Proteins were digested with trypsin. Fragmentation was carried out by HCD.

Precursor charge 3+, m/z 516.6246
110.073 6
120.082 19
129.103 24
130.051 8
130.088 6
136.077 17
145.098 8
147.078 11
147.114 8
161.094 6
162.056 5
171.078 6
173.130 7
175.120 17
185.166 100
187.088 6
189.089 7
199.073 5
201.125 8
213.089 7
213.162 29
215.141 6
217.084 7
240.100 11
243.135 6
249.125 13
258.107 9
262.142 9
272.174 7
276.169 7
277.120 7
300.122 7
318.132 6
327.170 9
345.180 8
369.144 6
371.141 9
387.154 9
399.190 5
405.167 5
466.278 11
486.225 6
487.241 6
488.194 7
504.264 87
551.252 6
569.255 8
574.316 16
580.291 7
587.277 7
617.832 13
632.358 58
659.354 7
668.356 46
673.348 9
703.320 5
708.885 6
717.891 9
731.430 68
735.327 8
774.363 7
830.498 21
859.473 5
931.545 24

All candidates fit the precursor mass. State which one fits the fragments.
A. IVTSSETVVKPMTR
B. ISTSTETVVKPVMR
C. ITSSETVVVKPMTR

The answer is A, IVTSSETVVKPMTR. Totals of matched b and y ions: 13 for A, 3 for B and 8 for C.

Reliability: 99%
Annotation:
175.120	y1+ +R
276.169	y2+ +T
504.264	y4+ +PM
632.358	y5+ +K
731.430	y6+ +V
830.498	y7+ +V
931.545	y8+ +T
466.278	y8++
574.316	y10++ +SE
617.832	y11++ +S
668.356	y12++ +T
717.891	y13++ +V
213.162	b2+ +IV
487.241	y4-NH3+
659.354	y12-H2O++
708.885	y13-H2O++
185.166	a2+
161.094	int TS-CO
171.078	int TS-H2O
173.130	int VT-CO
189.089	int TS
199.073	int SE-H2O
201.125	int VT
217.084	int SE
300.122	int SET-H2O
318.132	int SET
405.167	int TSSE